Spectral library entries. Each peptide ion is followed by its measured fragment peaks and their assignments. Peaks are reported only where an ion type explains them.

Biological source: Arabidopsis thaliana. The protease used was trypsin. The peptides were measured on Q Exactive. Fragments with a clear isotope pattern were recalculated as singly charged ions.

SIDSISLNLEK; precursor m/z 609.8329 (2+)
<peaks>
{147.112, 0.02} <y1>
{173.128, 0.80} <a2>
{201.123, 0.24} <b2>
{258.145, 0.02} <y2-H2O>
{276.155, 0.04} <y2>
{316.150, 0.10} <b3>
{385.170, 0.06} <b4-H2O>
{389.238, 0.02} <y3>
{403.181, 0.10} <b4>
{486.255, 0.02} <y4-NH3>
{503.282, 0.12} <y4>
{616.367, 0.10} <y5>
{703.397, 0.42} <y6>
{816.478, 0.14} <y7>
{903.513, 0.23} <y8>
{1000.525, 0.06} <y9-H2O>
{1018.539, 1.00} <y9>
</peaks>
Match probability: 99%

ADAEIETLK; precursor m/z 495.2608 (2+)
<peaks>
{129.102, 0.32} <y1-H2O>
{130.086, 0.20} <y1-NH3>
{147.112, 0.20} <y1>
{159.076, 0.38} <a2>
{173.092, 0.05} <int(AE-CO)>
{187.070, 0.52} <b2>
{187.143, 0.19} <int(TL-CO)>
{197.128, 0.03} <int(TL-H2O)>
{201.086, 0.18} <int(AE)>
{215.138, 0.12} <int(TL)>
{240.097, 0.04} <b3-H2O>
{258.107, 0.12} <b3>
{260.196, 0.12} <y2>
{361.243, 0.25} <y3>
{369.140, 0.07} <b4-H2O>
{490.286, 0.38} <y4>
{603.369, 1.00} <y5>
{732.412, 0.39} <y6>
{803.446, 0.84} <y7>
{918.473, 0.22} <y8>
</peaks>
Match probability: 99%